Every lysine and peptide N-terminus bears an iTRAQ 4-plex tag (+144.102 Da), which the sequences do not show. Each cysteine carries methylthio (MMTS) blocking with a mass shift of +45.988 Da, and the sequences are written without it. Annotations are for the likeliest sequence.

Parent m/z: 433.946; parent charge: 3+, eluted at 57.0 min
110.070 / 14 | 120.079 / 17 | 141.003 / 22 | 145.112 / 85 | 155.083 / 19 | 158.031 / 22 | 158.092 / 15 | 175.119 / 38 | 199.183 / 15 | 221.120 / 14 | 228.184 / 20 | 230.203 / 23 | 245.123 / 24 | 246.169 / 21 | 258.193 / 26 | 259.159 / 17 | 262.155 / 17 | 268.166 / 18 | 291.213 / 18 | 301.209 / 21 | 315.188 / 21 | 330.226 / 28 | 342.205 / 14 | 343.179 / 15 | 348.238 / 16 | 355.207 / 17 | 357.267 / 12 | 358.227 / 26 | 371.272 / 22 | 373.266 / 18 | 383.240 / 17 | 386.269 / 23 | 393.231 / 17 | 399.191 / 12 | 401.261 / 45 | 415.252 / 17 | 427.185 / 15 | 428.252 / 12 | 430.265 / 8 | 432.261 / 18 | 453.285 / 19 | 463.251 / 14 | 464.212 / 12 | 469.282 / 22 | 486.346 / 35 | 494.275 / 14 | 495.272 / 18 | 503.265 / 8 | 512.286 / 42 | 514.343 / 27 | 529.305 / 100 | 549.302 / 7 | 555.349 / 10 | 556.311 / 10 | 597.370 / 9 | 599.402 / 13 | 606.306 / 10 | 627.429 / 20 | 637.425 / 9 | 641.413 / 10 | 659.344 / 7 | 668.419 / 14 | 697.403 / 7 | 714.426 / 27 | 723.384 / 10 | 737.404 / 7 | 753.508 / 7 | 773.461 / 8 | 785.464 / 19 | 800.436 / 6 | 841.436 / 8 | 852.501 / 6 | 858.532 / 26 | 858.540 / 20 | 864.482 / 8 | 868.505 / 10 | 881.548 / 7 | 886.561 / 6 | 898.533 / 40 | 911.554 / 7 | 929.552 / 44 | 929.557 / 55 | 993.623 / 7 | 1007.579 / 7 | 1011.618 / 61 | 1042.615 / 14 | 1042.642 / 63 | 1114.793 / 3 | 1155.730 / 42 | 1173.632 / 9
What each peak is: {"175.119": "y(1)", "262.155": "y(2)", "432.261": "y(4)", "529.305": "y(5)", "401.261": "y(6)++", "858.532": "y(7)", "929.557": "y(8)", "1042.642": "y(9)", "258.193": "b(1)", "371.272": "b(2)", "386.269": "b(5)++", "158.092": "y(1)-NH3", "245.123": "y(2)-NH3", "512.286": "y(5)-NH3", "911.554": "y(8)-H2O", "753.508": "b(5)-H2O", "230.203": "a(1)", "268.166": "int PGL", "514.343": "int LAGK"}
ID: ILAGKPGLSR
Conf.: 0.99
Formula: C53[13C]6H106N16[15N]2O14 | Matched intensity: 33% | Backbone bonds with an ion: 8 of 9 | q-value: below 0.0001 | Protein: Aminopeptidase N (DN052_00110, A0A2W1K3T0) | Location: 854-863 | Order not fixed by the main ion series: G7-L8

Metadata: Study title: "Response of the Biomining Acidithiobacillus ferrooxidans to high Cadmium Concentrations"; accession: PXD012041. Source organism: Acidithiobacillus ferrooxidans ATCC 53993. Cells washed, sonicated; proteins precipitated, reduced (TCEP), alkylated (MMTS), trypsin-digested, iTRAQ 4-plex labelled (114 control, 115 adapted 100 mM CdSO4, 116 75 mM CdSO4 shock), pooled; nanoLC C18 250 min gradient, TripleTOF 5600 IDA. Peptides were generated by digestion with trypsin. Mass spectrometer: TripleTOF 5600.